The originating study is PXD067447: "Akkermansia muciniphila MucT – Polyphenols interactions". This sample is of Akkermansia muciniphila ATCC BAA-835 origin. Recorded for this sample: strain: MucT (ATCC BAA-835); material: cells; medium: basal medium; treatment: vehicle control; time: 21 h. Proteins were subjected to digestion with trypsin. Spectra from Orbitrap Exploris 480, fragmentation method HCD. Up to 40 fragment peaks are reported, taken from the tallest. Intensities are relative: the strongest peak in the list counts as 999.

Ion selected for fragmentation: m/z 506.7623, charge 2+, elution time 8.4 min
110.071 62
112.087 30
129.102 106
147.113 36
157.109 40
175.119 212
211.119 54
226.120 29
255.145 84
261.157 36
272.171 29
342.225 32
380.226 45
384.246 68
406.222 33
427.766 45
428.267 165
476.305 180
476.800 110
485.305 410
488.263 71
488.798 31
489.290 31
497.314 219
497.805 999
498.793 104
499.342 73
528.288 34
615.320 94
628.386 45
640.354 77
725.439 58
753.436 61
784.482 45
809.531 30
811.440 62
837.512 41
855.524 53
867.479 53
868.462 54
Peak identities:
R-17 immonium: 112.087
y1-18: 157.109
y1: 175.119
y7^2: 406.222
y4: 528.288
y5: 615.320
y7: 811.440
Peptide call: NSPVSPQQR (prob. 90%)
Modifications: none
Molecular formula: C41H69N15O15
Theoretical neutral mass: 1011.5098 Da
Backbone bonds with an ion: 4 of 8
Protein: Alpha-2-macroglobulin domain protein (Amuc_1565, B2ULJ9)
Organism: Akkermansia muciniphila